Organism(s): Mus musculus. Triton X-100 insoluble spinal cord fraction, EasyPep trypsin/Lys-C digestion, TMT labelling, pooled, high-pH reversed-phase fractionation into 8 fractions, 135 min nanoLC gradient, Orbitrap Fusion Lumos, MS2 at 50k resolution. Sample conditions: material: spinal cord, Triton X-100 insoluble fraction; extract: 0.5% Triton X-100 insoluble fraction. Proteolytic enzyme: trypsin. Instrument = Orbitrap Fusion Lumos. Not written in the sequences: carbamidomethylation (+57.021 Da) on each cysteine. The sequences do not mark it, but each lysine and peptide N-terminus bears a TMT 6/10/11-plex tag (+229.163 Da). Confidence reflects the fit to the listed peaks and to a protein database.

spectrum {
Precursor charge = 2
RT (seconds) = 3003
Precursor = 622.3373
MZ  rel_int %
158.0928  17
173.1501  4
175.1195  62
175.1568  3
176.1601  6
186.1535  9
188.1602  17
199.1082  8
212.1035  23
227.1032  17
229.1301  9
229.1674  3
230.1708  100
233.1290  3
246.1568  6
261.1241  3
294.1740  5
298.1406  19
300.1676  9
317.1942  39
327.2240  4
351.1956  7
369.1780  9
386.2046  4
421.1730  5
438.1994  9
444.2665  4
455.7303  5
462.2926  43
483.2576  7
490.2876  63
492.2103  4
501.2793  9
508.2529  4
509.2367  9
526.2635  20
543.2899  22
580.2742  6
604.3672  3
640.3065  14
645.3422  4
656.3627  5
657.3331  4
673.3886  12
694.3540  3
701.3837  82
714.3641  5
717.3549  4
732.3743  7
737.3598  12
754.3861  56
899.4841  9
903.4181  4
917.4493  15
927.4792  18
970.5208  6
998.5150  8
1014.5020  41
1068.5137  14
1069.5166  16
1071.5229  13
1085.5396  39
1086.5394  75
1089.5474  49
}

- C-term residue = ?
  R, arginine.

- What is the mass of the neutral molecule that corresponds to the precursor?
  1242.660 Da, where the mass equals 2 times (m/z − 1.00728).

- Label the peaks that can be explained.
  y1 +R at 175.1195, y2 +A at 246.1568, y3 +A at 317.1942, y5 +PE at 543.2899, y6 +N at 657.3331, y7 +P at 754.3861, y8 +Y at 917.4493, b1 +P at 327.2240, b2 +Y at 490.2876, b4 +PN at 701.3837, b6 +PE at 927.4792, b7 +A at 998.5150, y1-NH3 at 158.0928, y2-NH3 at 229.1301, y3-NH3 at 300.1676, y5-NH3 at 526.2635, y6-NH3 at 640.3065, y7-NH3 at 737.3598, a2 at 462.2926, a4 at 673.3886, a6 at 899.4841, a7 at 970.5208, internal PE-CO at 199.1082, internal PN at 212.1035, internal PE at 227.1032, internal YP-CO at 233.1290, internal YP at 261.1241, internal PEA at 298.1406, internal PEAA at 369.1780, internal PNPE at 438.1994, internal PNPEA at 509.2367, internal PNPEAA at 580.2742, whole tag at 230.1708

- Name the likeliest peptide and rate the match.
  PYPNPEAAR
How sure: confident, 99%
Next best: none

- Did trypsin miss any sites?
  None were missed.

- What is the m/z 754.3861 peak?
  The peak at m/z 754.3861 is assigned to y7, which represents the last 7 residues (PNPEAAR), charge 1+.

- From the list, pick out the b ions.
  b1, b2, b4, b6 and b7.